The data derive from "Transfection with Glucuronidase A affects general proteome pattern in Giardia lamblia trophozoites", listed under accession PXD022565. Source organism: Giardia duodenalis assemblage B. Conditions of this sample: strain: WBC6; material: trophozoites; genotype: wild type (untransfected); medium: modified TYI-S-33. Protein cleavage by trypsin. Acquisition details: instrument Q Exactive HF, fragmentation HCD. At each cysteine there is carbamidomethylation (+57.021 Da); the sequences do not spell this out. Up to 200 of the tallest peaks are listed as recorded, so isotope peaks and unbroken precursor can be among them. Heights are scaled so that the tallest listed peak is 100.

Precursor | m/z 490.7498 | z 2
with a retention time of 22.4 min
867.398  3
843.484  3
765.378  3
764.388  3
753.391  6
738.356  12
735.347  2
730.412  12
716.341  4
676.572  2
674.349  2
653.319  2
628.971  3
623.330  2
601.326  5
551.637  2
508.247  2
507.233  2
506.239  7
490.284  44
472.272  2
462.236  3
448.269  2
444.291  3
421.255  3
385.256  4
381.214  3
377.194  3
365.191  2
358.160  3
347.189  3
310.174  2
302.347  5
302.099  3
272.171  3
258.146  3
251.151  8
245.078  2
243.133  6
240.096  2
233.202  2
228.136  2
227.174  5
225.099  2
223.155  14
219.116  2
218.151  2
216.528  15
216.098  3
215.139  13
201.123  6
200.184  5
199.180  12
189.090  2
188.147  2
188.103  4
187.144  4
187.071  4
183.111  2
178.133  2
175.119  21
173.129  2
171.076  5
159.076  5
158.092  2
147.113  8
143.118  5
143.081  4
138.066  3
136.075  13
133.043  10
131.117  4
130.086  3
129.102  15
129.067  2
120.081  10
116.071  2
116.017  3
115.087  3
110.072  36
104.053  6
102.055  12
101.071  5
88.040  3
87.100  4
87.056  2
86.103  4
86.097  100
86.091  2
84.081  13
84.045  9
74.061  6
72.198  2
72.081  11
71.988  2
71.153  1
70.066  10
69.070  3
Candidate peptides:
#1 LEDIEYAK (99%)
Explained intensity: 36%; Bond coverage: 6 of 7; Precursor neutral mass: 979.485 Da; Order not shown by the fragments: I4-E5
Labelled peaks: y1 at 147.113; y2 at 218.151; y3 at 381.214; y5 at 623.330; y6 at 738.356; y7 at 867.398; b2 at 243.133; b3 at 358.160; y1-18 at 129.102; y1-17 at 130.086; y2-17 at 201.123; a2 at 215.139; immonium E-18 at 84.045; immonium K-17 at 84.081; immonium L/I at 86.097; immonium D at 88.040; immonium E at 102.055; immonium Y at 136.075; immonium L/I 13C at 87.100